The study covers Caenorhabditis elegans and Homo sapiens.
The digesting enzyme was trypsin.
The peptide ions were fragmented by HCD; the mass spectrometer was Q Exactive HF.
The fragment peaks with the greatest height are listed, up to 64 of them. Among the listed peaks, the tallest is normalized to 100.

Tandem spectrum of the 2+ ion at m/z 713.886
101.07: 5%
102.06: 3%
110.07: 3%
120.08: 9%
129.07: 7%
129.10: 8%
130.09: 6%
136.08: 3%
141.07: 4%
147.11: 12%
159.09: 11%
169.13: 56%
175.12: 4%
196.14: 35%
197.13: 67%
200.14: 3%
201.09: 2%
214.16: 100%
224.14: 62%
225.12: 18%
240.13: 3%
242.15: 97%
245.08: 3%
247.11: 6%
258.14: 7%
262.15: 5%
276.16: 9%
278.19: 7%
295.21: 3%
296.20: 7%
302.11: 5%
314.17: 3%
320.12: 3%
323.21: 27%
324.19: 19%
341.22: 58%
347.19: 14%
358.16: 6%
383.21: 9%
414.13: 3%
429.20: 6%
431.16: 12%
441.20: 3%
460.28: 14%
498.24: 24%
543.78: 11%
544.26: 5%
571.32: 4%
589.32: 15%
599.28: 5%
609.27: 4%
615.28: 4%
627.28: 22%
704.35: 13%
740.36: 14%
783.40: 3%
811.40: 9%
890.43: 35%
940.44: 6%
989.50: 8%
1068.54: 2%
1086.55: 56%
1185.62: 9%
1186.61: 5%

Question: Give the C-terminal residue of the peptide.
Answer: Lysine, symbol K.

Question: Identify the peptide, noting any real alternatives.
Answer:
1. QLVPVWDELAEK | very high, 99%

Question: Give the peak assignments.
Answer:
| m/z | ion |
|---|---|
| 214.16 | a2 |
| 242.15 | b2 |
| 197.13 | int VP |
| 224.14 | b2-H2O |
| 341.22 | b3 |
| 1086.55 | y9 |
| 169.13 | int VP-CO |
| 890.43 | y7 |
| 323.21 | b3-H2O |
| 498.24 | int PVWD |
| 627.28 | int PVWDE |
| 324.19 | b3-NH3 |
| 225.12 | b2-NH3 |
| 589.32 | y5 |
| 347.19 | y3 |
| 740.36 | int PVWDEL |
| 460.28 | y4 |
| 704.35 | y6 |
| 147.11 | y1 |
| 431.16 | int WDE |
| 543.78 | y9²⁺ |
| 159.09 | immonium W |
| 383.21 | int PVW |
| 276.16 | y2 |
| 1185.62 | y10 |
| 989.50 | y8 |
| 129.10 | y1-H2O |
| 258.14 | y2-H2O |
| 296.20 | int VPV |
| 429.20 | int DELA |
| 358.16 | int DEL |
| 130.09 | y1-NH3 |
| 101.07 | a1 |
| 302.11 | int WD |
| 571.32 | y5-H2O |
| 314.17 | int ELA |
| 245.08 | int DE |
| 102.06 | immonium E |
| 201.09 | int AE |
| 1068.54 | y9-H2O |

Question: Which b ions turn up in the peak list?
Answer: b2 and b3.